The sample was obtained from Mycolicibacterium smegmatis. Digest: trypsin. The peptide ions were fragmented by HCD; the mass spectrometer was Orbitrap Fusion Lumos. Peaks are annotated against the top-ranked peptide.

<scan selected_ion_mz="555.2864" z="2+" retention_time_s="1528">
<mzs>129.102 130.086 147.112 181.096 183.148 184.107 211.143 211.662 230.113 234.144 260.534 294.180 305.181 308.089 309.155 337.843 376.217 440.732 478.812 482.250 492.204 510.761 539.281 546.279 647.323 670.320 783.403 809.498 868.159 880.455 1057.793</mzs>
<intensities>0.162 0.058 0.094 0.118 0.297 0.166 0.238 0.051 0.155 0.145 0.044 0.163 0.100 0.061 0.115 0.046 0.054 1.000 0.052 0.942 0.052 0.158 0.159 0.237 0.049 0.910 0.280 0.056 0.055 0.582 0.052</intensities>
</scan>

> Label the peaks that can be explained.
147.112 = y1 | 234.144 = y2 | 305.181 = y3 | 376.217 = y4 | 539.281 = y5 | 670.320 = y6 | 783.403 = y7 | 880.455 = y8 | 440.732 = y8(2+) | 230.113 = b3 | 129.102 = y1-H2O | 130.086 = y1-NH3 | 482.250 = y9-H2O(2+) | 510.761 = y10-H2O(2+) | 309.155 = b4-H2O | 546.279 = p-H2O(2+) | 183.148 = PI-CO internal | 211.143 = PI internal | 647.323 = PIMYAA internal

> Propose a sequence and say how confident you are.
* AGTPIMYAASK - 99%